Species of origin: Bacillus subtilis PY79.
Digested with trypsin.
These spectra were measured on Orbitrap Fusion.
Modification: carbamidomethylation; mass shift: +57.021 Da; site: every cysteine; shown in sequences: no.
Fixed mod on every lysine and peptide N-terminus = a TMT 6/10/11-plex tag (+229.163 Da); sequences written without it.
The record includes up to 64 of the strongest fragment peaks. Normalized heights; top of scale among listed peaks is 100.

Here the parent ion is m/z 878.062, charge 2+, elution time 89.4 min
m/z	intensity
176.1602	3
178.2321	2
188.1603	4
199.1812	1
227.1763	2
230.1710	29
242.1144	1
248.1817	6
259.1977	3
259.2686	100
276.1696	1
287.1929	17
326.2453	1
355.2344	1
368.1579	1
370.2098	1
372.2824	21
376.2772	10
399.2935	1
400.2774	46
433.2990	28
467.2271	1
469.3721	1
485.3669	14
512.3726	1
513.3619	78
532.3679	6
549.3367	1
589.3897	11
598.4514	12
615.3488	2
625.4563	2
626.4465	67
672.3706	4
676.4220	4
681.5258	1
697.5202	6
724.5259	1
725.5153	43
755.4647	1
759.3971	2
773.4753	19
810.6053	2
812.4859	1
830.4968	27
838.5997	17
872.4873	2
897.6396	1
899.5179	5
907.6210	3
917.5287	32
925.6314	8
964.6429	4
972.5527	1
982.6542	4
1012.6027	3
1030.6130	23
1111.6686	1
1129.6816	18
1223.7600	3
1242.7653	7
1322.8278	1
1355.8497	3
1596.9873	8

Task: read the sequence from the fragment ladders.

A neutral mass of 1754.109 Da follows from the precursor at m/z 878.062 with charge 2+.

y ions read from the C-terminal end; the starting point is water plus a proton (19.018):
y1 376.2772: +357.2594 = K(+229.16)
y2 433.2990: +57.0218 = G
y3 532.3679: +99.0689 = V
y4 589.3897: +57.0218 = G
y5 676.4220: +87.0323 = S
y6 773.4753: +97.0533 = P
y7 830.4968: +57.0215 = G
y8 917.5287: +87.0319 = S
y9 1030.6130: +113.0843 = L/I
y10 1129.6816: +99.0686 = V
y11 1242.7653: +113.0837 = L/I
y12 1355.8497: +113.0844 = L/I
How far from the last y ion to MH+? 399.27 = possibly A + V, or G + L/I, after taking off the terminal +229.16

b-ion series, N-terminus onward, starting at 1.007 (a proton):
b1 287.1929: +286.1856 = G with the terminal +229.16
b2 400.2774: +113.0845 = L/I
b3 513.3619: +113.0845 = L/I
b4 626.4465: +113.0846 = L/I
b5 725.5153: +99.0688 = V
b6 838.5997: +113.0844 = L/I
b7 925.6314: +87.0317 = S
b8 982.6542: +57.0228 = G
b? 1223.7600: +241.1058 = a stretch that the mass alone does not identify
b? 1322.8278: +99.0678 = V
From the last b ion to the whole peptide (MH+ - H2O): 414.28 = possibly G + K(+229.16)

Matched to GLLIVLSGPSGVGK, 1754.107 Da calc. Caveat: nothing in these steps tells L from I.

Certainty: secure
Peak identities:
199.18,int. LL-CO
227.18,int. LL
230.17,tag ion
242.11,int. SGP
259.20,a1
287.19,b1
326.25,int. LIV
372.28,a2
376.28,y1
400.28,b2
433.30,y2
485.37,a3
513.36,b3
532.37,y3
589.39,y4
598.45,a4
626.45,b4
676.42,y5
697.52,a5
725.52,b5
755.46,y6-H2O
773.48,y6
810.61,a6
812.49,y7-H2O
830.50,y7
838.60,b6
897.64,a7
899.52,y8-H2O
907.62,b7-H2O
917.53,y8
925.63,b7
964.64,b8-H2O
982.65,b8
1012.60,y9-H2O
1030.61,y9
1111.67,y10-H2O
1129.68,y10
1223.76,b11
1242.77,y11
1322.83,b12
1355.85,y12